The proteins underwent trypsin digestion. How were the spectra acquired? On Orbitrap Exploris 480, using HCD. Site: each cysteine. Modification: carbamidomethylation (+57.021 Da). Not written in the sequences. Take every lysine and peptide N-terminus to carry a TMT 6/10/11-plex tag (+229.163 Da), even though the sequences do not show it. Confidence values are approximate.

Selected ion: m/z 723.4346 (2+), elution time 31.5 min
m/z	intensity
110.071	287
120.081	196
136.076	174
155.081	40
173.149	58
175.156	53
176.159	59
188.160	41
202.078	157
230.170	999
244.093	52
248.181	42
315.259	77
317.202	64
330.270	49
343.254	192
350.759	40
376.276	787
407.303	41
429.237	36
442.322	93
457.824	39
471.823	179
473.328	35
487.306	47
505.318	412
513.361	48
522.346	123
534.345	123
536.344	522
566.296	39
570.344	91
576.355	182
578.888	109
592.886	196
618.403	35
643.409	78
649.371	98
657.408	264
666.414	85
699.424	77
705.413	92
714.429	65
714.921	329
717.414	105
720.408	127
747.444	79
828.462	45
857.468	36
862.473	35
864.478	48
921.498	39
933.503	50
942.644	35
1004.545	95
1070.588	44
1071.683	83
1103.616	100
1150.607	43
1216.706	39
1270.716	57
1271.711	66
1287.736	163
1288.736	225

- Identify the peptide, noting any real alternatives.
  LVAADELEK, very strong

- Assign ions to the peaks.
  cleaved tag = 230.17, a1 = 315.26, b1 = 343.25, y1 = 376.28, b2 = 442.32, y2-H2O = 487.31, y2 = 505.32, b3 = 513.36, y3 = 618.40, b5 = 699.42, parent-H2O++ = 714.43, parent-NH3++ = 714.92, y4 = 747.44, b6 = 828.46, y5 = 862.47, y6 = 933.50, y7 = 1004.55, b8 = 1070.59, y8 = 1103.62